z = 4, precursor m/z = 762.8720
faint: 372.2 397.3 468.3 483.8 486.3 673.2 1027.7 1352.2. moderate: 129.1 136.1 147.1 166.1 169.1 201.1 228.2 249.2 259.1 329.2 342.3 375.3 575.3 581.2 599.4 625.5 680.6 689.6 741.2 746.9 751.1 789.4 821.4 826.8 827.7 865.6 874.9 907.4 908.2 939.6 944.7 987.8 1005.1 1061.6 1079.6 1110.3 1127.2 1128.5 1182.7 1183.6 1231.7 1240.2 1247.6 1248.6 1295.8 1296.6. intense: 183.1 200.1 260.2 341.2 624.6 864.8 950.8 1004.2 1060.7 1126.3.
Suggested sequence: AQEELNLMLEEKQDESSRAETLEDLK, firm
Elemental formula: C126H210N34O51S | Calculated mass: 3047.4605 Da | Precursor error: -0.5 ppm | Explained intensity: 46% | Backbone bonds with an ion: 15 of 25 | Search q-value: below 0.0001 | From protein: Dynamin-binding protein (DNMBP, Q6XZF7) | Observed mass: 3047.459 Da
Peaks accounted for: b(2) (200.1), y(2) (260.2), y(24)(3+) (950.8), y(19)(2+) (1126.3), b(2)-17 (183.1), y(18)(2+) (1060.7), y(22)(3+) (864.8), y(17)(2+) (1004.2), b(17)(2+) (987.8), y(1) (147.1), b(16)(2+) or y(24)-18(3+) (944.7), y(1)-18 (129.1), y(16)(2+) (939.6), y(15)(2+) (874.9), y(19)(3+) (751.1), y(20)(2+) (1182.7), y(12)(2+) (689.6), b(3) (329.2), y(3) (375.3), y(5)-18 (599.4), y(13)(2+) (746.9), y(4)-18 (486.3)

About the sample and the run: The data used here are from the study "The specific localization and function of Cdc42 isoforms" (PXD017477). Species of origin: Homo sapiens. Experimental condition: strain: HEK; material: cell lysate; extract: GFP-Trap immunoprecipitation, on-bead trypsin/LysC digest; time: 2 days after transfection. enzyme=trypsin. Fragmentation by HCD; spectra measured on Orbitrap Fusion. MS2 resolution: low (0.5 m/z tolerance).